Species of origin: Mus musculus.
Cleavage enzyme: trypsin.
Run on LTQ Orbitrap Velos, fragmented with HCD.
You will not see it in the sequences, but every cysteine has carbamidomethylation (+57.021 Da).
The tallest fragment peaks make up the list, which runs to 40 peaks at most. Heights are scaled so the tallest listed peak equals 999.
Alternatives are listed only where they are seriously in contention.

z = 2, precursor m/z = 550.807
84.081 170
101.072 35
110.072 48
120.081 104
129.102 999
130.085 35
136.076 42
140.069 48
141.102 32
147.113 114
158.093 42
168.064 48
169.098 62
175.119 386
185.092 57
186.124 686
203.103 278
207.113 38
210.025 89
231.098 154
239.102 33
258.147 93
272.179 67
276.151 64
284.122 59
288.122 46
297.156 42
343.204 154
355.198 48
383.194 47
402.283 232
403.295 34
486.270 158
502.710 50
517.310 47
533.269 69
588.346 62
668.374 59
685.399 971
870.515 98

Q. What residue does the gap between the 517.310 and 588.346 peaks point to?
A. The observed gap, 71.036, agrees with the residue mass of alanine (A), 71.037.

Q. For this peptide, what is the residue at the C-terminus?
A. It is arginine (R).

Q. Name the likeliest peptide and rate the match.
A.
#1 TEGKPADVKR (very high, 99%)

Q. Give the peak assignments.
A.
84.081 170 K-NH3 immonium
101.072 35 unassigned
110.072 48 unassigned
120.081 104 unassigned
129.102 999 unassigned
130.085 35 unassigned
136.076 42 unassigned
140.069 48 unassigned
141.102 32 internal PA-CO
147.113 114 unassigned
158.093 42 y1-NH3
168.064 48 unassigned
169.098 62 internal PA
175.119 386 y1
185.092 57 unassigned
186.124 686 internal GK
203.103 278 a2
207.113 38 unassigned
210.025 89 unassigned
231.098 154 b2
239.102 33 unassigned
258.147 93 unassigned
272.179 67 unassigned
276.151 64 unassigned
284.122 59 internal PAD
288.122 46 b3
297.156 42 unassigned
343.204 154 y6(2+)
355.198 48 unassigned
383.194 47 internal PADV
402.283 232 y3
403.295 34 unassigned
486.270 158 unassigned
502.710 50 unassigned
517.310 47 y4
533.269 69 unassigned
588.346 62 y5
668.374 59 y6-NH3
685.399 971 y6
870.515 98 y8

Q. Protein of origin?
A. Microtubule-associated protein 4 (Map4, P27546), residues 812 to 821.

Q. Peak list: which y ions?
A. y1, y3, y4, y5, y6 and y8.

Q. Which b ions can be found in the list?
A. b2 and b3.

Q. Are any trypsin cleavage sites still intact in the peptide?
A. The chain stayed uncut after K9, which makes 1.